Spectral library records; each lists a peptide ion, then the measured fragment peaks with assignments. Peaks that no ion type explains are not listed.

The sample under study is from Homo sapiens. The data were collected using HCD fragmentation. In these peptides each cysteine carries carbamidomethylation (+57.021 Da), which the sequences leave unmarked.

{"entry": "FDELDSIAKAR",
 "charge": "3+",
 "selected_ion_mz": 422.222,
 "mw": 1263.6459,
 "mz": [102.06, 120.08, 173.13, 175.12, 200.14, 201.12, 217.08, 229.12, 235.11, 245.08, 246.16, 263.10, 323.20, 374.25, 380.72, 437.26, 445.29, 558.37, 645.40, 760.43, 873.51],
 "intensity": [4.6, 100.0, 5.9, 9.6, 3.4, 2.8, 9.8, 2.8, 7.1, 15.6, 4.8, 4.7, 4.4, 6.1, 4.0, 3.3, 21.7, 5.6, 12.2, 18.2, 4.9],
 "ion": ["immonium E", "immonium F", "int SI-CO", "y1", "int AK", "int SI", "int DE-CO", "int LD", "a2", "int DE", "y2", "b2", "y6^2+", "y3", "y7^2+", "y8^2+", "y4", "y5", "y6", "y7", "y8"]}
P(correct): 0.99

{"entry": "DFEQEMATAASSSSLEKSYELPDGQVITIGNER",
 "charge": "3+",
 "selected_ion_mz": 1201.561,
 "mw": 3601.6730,
 "mz": [258.11, 263.10, 392.15, 475.23, 497.23, 520.20, 588.31, 649.24, 649.84, 689.36, 802.44, 901.51, 1086.59, 1255.12, 1290.64, 1298.67, 1326.16, 1376.68, 1411.75, 1412.20, 1540.78, 1703.86, 1790.89, 1918.97, 2048.01],
 "intensity": [18.2, 19.3, 15.9, 30.0, 6.7, 6.8, 9.5, 16.3, 10.4, 32.6, 25.1, 12.9, 39.4, 8.3, 7.7, 100.0, 7.3, 10.2, 18.8, 9.9, 13.4, 11.2, 20.3, 6.8, 7.1],
 "ion": ["int EQ", "b2", "b3", "y4", "int PDGQV", "b4", "y5", "b5", "y12^2+", "y6", "y7", "y8", "y10", "y23^2+", "y24^2+", "y12", "y25^2+", "y26^2+", "y13", "y27^2+", "y14", "y15", "y16", "y17", "y18"]}
P(correct): 0.99

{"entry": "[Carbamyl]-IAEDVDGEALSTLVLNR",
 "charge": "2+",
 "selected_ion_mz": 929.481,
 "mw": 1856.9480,
 "mz": [129.10, 157.10, 175.12, 201.09, 228.13, 316.11, 402.24, 415.18, 472.20, 501.31, 571.27, 715.44, 802.48, 915.56, 943.40, 986.60, 1172.66, 1269.67, 1287.68, 1339.64, 1501.77],
 "intensity": [50.9, 58.9, 23.4, 23.4, 61.8, 100.0, 41.1, 16.7, 71.3, 45.9, 25.2, 26.6, 79.4, 63.6, 25.7, 88.8, 66.1, 15.1, 97.9, 22.2, 18.3],
 "ion": ["a1", "b1", "y1", "int AE", "b2", "int AED", "y3", "int AEDV", "b4", "y4", "b5", "y6", "y7", "y8", "b9", "y9", "y11", "y12-H2O", "y12", "b13-H2O", "y14"]}
P(correct): 0.99